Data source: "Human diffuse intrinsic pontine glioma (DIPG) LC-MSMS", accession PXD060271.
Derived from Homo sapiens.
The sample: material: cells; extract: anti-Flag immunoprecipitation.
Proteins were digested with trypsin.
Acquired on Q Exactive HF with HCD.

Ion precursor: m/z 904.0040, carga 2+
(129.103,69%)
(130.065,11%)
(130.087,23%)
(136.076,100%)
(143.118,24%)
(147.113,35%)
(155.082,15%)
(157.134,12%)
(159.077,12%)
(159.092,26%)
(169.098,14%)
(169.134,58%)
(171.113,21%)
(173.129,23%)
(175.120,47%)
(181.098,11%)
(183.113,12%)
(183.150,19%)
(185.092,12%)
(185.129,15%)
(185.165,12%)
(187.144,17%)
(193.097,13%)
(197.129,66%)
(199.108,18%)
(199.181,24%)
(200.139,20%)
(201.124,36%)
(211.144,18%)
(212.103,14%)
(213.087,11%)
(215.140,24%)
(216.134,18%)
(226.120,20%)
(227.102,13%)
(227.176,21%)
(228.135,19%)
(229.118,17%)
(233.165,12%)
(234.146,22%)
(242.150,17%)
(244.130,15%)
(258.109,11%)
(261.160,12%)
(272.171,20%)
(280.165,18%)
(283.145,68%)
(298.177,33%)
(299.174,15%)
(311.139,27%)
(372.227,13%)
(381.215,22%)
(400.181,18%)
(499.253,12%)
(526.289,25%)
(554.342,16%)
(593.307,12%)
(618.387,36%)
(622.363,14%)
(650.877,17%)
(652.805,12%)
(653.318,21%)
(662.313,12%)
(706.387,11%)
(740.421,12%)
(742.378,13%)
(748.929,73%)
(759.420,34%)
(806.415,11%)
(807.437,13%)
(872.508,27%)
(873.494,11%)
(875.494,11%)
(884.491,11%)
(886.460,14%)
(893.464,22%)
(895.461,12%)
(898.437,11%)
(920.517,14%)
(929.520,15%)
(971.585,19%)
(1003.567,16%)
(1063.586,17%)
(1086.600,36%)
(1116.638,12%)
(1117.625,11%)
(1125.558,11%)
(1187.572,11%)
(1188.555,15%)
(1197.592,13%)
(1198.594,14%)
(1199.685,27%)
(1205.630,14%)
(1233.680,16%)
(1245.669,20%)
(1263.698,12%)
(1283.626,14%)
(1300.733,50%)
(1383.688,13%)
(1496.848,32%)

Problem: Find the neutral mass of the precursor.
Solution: 1805.993 Da, the result of (m/z minus 1.00728) times 2.

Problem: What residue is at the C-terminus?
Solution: Lysine, K.

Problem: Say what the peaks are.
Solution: y1 = 147.113, y2 = 234.146, y3 = 381.215, y5 = 622.363, y6 = 759.420, y7 = 872.508, y8 = 971.585, y9 = 1086.600, y10 = 1199.685, y11 = 1300.733, y11 2+ = 650.877, y13 = 1496.848, y13 2+ = 748.929, b2 = 311.139, y1-H2O = 129.103, y1-NH3 = 130.087, y2-H2O = 216.134, y13-NH3 2+ = 740.421, a2 = 283.145, internal PVT-H2O = 280.165, internal PVT = 298.177, internal PVTLD = 526.289, immonium Y = 136.076

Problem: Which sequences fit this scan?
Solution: {"FYPVTLDVLHQIFSK": "fairly high, 90%"}

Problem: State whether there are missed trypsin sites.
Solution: There are none.

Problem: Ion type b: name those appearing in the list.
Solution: b2.

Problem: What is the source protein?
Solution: Polypyrimidine tract-binding protein 1 (PTBP1, P26599), residues 192 to 206.